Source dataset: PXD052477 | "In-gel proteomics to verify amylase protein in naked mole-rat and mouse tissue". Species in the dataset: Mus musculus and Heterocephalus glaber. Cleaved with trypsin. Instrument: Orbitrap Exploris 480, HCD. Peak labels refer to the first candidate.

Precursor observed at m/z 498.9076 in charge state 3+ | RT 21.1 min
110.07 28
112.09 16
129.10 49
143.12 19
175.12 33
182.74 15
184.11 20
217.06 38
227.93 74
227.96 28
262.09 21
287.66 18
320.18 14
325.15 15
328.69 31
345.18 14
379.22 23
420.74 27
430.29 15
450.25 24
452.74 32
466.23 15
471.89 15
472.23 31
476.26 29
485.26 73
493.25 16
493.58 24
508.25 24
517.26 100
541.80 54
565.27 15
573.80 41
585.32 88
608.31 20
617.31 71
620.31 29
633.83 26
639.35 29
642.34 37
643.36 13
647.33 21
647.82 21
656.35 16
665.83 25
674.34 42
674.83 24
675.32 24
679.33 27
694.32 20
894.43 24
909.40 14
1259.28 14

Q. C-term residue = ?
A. That is arginine (R).

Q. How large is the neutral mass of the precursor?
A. The m/z less the proton mass (1.00728), all multiplied by 3, is 1493.701 Da.

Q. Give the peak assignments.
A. 175.12 -> y1, 430.29 -> y3, 328.69 -> y5^2, 379.22 -> y6^2, 452.74 -> y7^2, 517.26 -> y8^2, 573.80 -> y9^2, 617.31 -> y10^2, 674.34 -> y11^2, 262.09 -> b2, 639.35 -> y5-NH3, 320.18 -> y5-NH3^2, 485.26 -> y8-CH4SO^2, 508.25 -> y8-H2O^2, 541.80 -> y9-CH4SO^2, 585.32 -> y10-CH4SO^2, 608.31 -> y10-H2O^2, 642.34 -> y11-CH4SO^2, 665.83 -> y11-NH3^2, 112.09 -> R-NH3 immonium

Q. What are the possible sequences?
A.
- M[Oxidation]NSLEM[Oxidation]TPEVRR, probability 99%